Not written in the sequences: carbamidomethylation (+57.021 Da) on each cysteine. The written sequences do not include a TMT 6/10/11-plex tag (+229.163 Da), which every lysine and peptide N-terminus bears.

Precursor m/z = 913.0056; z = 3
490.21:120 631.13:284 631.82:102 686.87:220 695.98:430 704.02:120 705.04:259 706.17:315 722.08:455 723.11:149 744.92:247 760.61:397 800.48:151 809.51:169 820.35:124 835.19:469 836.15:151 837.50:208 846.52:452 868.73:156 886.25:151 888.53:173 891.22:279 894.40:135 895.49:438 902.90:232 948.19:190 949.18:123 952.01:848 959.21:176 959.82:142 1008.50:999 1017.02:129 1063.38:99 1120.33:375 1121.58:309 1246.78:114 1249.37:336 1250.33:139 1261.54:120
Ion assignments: 490.21 -> b2, 631.13 -> b11-H3PO4^2, 695.98 -> b12-H3PO4^2, 704.02 -> y6-H2O, 705.04 -> y6-NH3, 706.17 -> b4, 722.08 -> y6, 723.11 -> y6+i, 744.92 -> b12^2, 809.51 -> b13^2, 820.35 -> b6, 835.19 -> y7, 836.15 -> y7+i, 846.52 -> b15-H3PO4^2, 886.25 -> b15-H2O^2, 891.22 -> b7, 895.49 -> b15^2, 902.90 -> b16-H3PO4^2, 948.19 -> y8, 949.18 -> y8+i, 952.01 -> b16^2, 959.82 -> b17-H3PO4^2, 1008.50 -> b17^2, 1017.02 -> b18-H3PO4^2, 1063.38 -> y9, 1120.33 -> y10, 1249.37 -> y11, 1250.33 -> y11+i
Sequences that fit:
1) MESEGGADDS(ph)AEEGDLLDDDDNE (0.98)
Chemical formula: C100[13C]4H159N25[15N]O56PS
Calculated monoisotopic mass: 2735.9956 Da
Explained intensity: 78%
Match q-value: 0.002
Protein: Heterogeneous nuclear ribonucleoproteins C1/C2 (HNRNPC, P07910)
Taxon: Homo sapiens
Neutral mass: 2735.995 Da
Residues whose order the peaks leave open: M1-E2, S3-E4, D8-E12, D18-E23

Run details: Origin (species): Homo sapiens. The study examines how short (3 h) amino acid withdrawal remodels the phosphoproteome of cytosolic and nuclear fractions of HEK293T cells. Fractionated samples from fed and starved cells were combined by TMT labelling, enriched for phosphopeptides and split into high-pH fractions. Recorded for this sample: strain: HEK293T; material: cells; extract: phosphopeptide enrichment (Fe-NTA); fraction: 1. The proteins were cleaved with trypsin. For these measurements the instrument was Orbitrap Fusion Lumos and fragmentation was done by CID. Expect fragment mass errors of up to 0.5 m/z.